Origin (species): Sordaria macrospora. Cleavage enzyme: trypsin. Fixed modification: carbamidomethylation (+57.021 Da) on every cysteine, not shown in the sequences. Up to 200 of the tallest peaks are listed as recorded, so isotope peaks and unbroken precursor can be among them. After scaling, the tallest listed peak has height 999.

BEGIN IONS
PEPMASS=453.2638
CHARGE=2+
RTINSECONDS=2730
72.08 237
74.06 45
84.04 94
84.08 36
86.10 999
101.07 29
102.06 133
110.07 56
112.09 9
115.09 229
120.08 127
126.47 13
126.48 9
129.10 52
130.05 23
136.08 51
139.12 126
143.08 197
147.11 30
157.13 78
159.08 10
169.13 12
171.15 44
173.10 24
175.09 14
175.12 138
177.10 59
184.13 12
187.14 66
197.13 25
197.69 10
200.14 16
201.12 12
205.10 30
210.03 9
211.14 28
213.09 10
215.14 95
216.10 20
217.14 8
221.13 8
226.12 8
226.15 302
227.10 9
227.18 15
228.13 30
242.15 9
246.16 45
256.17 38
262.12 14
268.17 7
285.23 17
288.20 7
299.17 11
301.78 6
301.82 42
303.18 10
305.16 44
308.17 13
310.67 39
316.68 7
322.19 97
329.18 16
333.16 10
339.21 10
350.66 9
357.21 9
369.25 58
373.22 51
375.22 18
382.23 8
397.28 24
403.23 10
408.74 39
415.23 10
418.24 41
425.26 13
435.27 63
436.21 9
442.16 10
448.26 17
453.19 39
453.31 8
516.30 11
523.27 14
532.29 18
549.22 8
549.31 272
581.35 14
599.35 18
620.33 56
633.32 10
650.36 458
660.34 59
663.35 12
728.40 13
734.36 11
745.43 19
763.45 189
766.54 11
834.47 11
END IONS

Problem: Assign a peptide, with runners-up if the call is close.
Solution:
- AALTNIFR (0.99)

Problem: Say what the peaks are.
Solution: 74.06 [Imm-T]; 86.10 [Imm-L/I]; 112.09 [Imm-R-NH3]; 115.09 [a2]; 120.08 [Imm-F]; 143.08 [b2]; 175.12 [y1]; 187.14 [int LT-CO]; 197.13 [int LT-H2O]; 200.14 [int NI-CO]; 215.14 [int LT]; 216.10 [int TN]; 228.13 [int NI]; 256.17 [b3]; 305.16 [y2-NH3]; 316.68 [y5-H2O++]; 322.19 [y2]; 329.18 [int LTN]; 339.21 [b4-H2O]; 357.21 [b4]; 373.22 [y6-H2O++]; 382.23 [y6++]; 408.74 [y7-H2O++]; 418.24 [y3-NH3]; 435.27 [y3]; 532.29 [y4-NH3]; 549.31 [y4]; 650.36 [y5]; 745.43 [y6-H2O]; 763.45 [y6]

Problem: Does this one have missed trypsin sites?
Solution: Missed sites: 0.

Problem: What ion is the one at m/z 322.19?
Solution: m/z 322.19 is labelled y2, which refers to the last 2 residues (FR), charge 1+.

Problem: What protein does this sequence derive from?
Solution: inositol-3-phosphate synthase (SMACR_06543, A0A8S8ZXD5), residues 513 to 520.